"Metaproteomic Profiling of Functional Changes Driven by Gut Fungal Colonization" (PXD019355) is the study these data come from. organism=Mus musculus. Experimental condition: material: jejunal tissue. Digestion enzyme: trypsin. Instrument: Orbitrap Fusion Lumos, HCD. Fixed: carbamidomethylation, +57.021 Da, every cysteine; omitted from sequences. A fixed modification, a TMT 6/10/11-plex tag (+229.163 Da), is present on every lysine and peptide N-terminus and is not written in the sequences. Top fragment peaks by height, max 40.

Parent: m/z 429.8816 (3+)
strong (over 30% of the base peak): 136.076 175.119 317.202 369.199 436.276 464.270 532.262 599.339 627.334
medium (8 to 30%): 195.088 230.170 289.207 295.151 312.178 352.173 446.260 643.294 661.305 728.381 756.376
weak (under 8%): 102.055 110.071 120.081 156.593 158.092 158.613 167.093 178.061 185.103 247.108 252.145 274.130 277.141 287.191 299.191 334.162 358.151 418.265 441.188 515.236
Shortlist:
1. SFYEYGHR 99%
Error: -1.3 ppm; Bonds covered: 7 of 7; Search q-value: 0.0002; From protein: Galectin-4 (Lgals4, Q8K419); Neutral mass: 1286.623 Da
Peak assignments: {"E immonium": 102.055, "H immonium": 110.071, "F immonium": 120.081, "Y immonium": 136.076, "y2++": 156.593, "y1-NH3": 158.092, "int(GH-CO)": 167.093, "y1": 175.119, "y3++": 185.103, "int(GH)": 195.088, "tag ion": 230.170, "a1": 289.207, "y2-NH3": 295.151, "y2": 312.178, "b1": 317.202, "y3-NH3": 352.173, "int(YGH)": 358.151, "y3": 369.199, "a2": 436.276, "b2-H2O": 446.260, "b2": 464.270, "y4-NH3": 515.236, "y4": 532.262, "a3": 599.339, "b3": 627.334, "y5-H2O": 643.294, "y5": 661.305, "a4": 728.381, "b4": 756.376}